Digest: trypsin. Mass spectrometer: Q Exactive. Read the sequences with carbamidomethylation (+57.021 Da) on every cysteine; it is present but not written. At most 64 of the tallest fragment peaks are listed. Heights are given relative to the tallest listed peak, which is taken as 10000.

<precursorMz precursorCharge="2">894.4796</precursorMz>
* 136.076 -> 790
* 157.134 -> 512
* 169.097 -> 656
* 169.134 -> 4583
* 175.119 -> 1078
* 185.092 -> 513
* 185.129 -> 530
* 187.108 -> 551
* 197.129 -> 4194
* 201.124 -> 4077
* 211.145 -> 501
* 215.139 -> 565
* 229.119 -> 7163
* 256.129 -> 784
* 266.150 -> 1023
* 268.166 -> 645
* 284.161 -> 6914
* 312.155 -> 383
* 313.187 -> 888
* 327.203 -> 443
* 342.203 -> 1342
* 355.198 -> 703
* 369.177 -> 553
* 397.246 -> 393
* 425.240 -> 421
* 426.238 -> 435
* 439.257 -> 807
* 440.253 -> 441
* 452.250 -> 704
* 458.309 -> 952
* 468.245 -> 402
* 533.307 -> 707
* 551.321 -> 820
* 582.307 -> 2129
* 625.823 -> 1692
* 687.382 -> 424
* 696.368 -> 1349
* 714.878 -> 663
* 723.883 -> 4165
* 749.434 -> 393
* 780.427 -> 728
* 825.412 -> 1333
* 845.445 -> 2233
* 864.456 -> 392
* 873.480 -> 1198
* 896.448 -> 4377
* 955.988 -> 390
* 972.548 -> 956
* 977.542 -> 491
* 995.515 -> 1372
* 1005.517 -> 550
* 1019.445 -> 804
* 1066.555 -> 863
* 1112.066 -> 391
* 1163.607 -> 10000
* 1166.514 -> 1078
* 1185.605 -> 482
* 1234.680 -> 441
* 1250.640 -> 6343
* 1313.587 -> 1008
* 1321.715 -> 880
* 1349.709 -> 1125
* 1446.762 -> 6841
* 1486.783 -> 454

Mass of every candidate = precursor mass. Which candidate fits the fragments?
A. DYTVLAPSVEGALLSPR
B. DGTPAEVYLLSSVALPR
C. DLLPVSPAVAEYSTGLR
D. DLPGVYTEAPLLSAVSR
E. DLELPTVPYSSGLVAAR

It is C, DLLPVSPAVAEYSTGLR. In terms of matched b and y ions, the counts are 1 for A, 1 for B, 18 for C, 3 for D and 3 for E.

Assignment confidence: secure, 99%
Identified fragments: 136.076 (imm(Y)), 169.097 (int(PA)), 169.134 (int(PV-CO)), 175.119 (y(1)), 185.092 (int(SP)), 187.108 (int(VS)), 197.129 (int(PV)), 201.124 (a(2)), 211.145 (int(LP)), 229.119 (b(2)), 256.129 (int(SPA)), 266.150 (int(PVS-H2O)), 268.166 (int(PAV)), 284.161 (int(PVS)), 342.203 (b(3)), 355.198 (int(VSPA)), 397.246 (int(LPVS)), 439.257 (b(4)), 440.253 (b(4) iso1), 452.250 (int(PVSPA)), 468.245 (int(PAVAE)), 533.307 (y(5)), 551.321 (int(PVSPAV)), 582.307 (y(11)(2+)), 625.823 (y(12)(2+)), 696.368 (y(6)), 714.878 (y(14)-H2O(2+)), 723.883 (y(14)(2+)), 780.427 (y(15)(2+)), 825.412 (y(7)), 896.448 (y(8)), 995.515 (y(9)), 1066.555 (y(10)), 1163.607 (y(11)), 1250.640 (y(12)), 1349.709 (y(13)), 1446.762 (y(14))